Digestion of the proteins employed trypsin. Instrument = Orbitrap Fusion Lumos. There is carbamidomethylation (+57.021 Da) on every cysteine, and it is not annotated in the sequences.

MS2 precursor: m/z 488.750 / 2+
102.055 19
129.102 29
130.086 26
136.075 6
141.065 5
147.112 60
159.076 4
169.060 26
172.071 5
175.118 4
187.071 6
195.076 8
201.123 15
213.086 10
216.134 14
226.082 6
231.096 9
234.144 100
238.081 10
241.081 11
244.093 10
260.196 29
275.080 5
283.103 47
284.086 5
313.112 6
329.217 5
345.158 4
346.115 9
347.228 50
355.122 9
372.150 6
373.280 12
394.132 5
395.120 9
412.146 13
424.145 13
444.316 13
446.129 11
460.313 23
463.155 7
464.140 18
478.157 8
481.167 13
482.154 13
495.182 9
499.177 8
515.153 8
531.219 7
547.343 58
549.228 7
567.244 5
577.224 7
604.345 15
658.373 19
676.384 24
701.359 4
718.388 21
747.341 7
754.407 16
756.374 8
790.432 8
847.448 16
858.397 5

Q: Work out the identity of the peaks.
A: 234.144 y2 | 147.112 y1 | 547.343 y5 | 347.228 y3 | 283.103 b3-18 | 129.102 y1-18 | 169.060 b2-18 | 130.086 y1-17 | 676.384 y6 | 460.313 y4 | 658.373 y6-18 | 102.055 a1 | 847.448 y8 | 201.123 SL internal | 216.134 y2-18 | 412.146 b4-18 | 244.093 NE internal | 790.432 y7 | 499.177 b5-18 | 226.082 NE-18 internal | 187.071 b2 | 284.086 b3-17 | 172.071 GN internal | 329.217 y3-18 | 159.076 a2

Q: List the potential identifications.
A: EGNESLLSK
Chance of being right: 99%

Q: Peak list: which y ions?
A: y1, y2, y3, y4, y5, y6, y7 and y8.